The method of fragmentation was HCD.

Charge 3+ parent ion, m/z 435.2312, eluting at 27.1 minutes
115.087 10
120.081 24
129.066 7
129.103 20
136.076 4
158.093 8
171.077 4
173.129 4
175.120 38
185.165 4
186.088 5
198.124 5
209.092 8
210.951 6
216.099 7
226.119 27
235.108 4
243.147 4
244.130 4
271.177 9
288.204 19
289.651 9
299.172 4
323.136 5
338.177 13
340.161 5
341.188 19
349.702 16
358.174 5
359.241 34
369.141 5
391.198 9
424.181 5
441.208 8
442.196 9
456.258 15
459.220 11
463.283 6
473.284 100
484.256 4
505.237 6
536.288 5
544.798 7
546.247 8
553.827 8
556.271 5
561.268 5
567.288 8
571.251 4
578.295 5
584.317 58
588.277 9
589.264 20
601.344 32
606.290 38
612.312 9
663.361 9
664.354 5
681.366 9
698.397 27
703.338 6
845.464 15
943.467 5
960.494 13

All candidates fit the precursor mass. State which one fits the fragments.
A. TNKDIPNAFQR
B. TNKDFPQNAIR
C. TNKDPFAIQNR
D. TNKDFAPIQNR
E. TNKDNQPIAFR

Option B. Matching b and y ions: 6 for A, 14 for B, 9 for C, 9 for D and 6 for E.

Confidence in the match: confident
Fragment matches: y4 at 473.284; y5-NH3 at 584.317; y1 at 175.120; b5 at 606.290; y3 at 359.241; y5 at 601.344; int PQ at 226.119; y6 at 698.397; imm F at 120.081; b5-NH3 at 589.264; y2 at 288.204; y6-NH3 2+ at 341.188; y6 2+ at 349.702; y4-NH3 at 456.258; y7 at 845.464; y8 at 960.494; b4 at 459.220; b5-H2O at 588.277; int KDF at 391.198; b4-NH3 at 442.196; y6-NH3 at 681.366; y2-NH3 at 271.177; b4-H2O at 441.208; y1-NH3 at 158.093; b2 at 216.099; y9 2+ at 544.798; b6 at 703.338; int PQN at 340.161; int PQ-CO at 198.124; int NA at 186.088; y8-NH3 at 943.467; a5 at 578.295; int NKD at 358.174; y9-NH3 2+ at 536.288; int NK at 243.147; int KD at 244.130; int NAI at 299.172